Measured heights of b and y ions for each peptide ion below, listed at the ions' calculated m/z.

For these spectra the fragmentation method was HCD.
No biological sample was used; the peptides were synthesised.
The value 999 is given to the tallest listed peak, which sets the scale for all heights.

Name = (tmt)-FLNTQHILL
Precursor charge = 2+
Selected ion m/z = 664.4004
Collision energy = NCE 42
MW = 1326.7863
mass       INTENSITY  assignment
833.472    999        b(5)
604.366    460        b(3)
705.413    420        b(4)
490.323    290        b(2)
377.239    240        b(1)
485.769    170        b(6)^2
970.531    40         b(6)
245.186    30         y(2)
542.311    10         b(7)^2

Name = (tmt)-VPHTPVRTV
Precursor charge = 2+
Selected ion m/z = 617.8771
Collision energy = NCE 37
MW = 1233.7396
mass       INTENSITY  assignment
329.239    999        b(1)
906.516    689        y(8)
571.356    130        y(5)
508.814    80         b(7)^2
672.404    80         y(6)
453.761    70         y(8)^2
664.398    70         b(4)
563.350    60         b(3)
332.703    40         b(4)^2
405.235    30         y(7)^2
809.463    30         y(7)
375.235    20         y(3)
426.291    20         b(2)
430.763    20         b(6)^2
559.338    20         b(8)^2
110.071    10         Imm-H
219.134    10         y(2)
381.229    10         b(5)^2

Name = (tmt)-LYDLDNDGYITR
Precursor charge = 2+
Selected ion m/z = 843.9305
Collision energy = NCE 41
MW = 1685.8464
mass       INTENSITY  assignment
609.336    999        y(5)
621.345    579        b(3)
175.119    460        y(1)
343.254    380        b(1)
838.405    320        y(7)
849.456    240        b(5)
1066.516   190        y(9)
1135.547   160        b(8)
506.318    140        b(2)
1078.525   130        b(7)
734.429    110        b(4)
276.167    100        y(2)
953.432    60         y(8)
389.251    50         y(3)
1181.543   50         y(10)
1344.607   50         y(11)
724.362    40         y(6)
963.498    40         b(6)
1298.610   40         b(9)
552.314    30         y(4)

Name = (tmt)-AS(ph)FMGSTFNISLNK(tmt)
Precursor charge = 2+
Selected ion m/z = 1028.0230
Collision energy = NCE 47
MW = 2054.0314
mass       INTENSITY  assignment
301.207    999        b(1)
376.276    709        y(1)
490.319    609        y(2)
690.435    390        y(4)
603.403    230        y(3)
803.519    100        y(5)
468.206    70         b(2)
917.562    50         y(6)
615.274    40         b(3)

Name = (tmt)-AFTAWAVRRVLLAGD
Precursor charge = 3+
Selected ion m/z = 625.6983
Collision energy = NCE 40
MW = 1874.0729
mass       INTENSITY  assignment
620.361    999        b(4)
191.066    536        y(2)
743.441    487        y(7)
134.045    439        y(1)
549.323    366        b(3)
301.207    244        b(1)
448.276    244        b(2)
787.944    195        y(14)^2
806.440    171        b(5)
262.103    158        y(3)
663.886    146        y(12)^2
877.477    134        b(6)
375.187    122        y(4)
566.827    85         b(8)^2
535.327    61         y(10)^2
714.410    61         y(13)^2
750.954    61         b(11)^2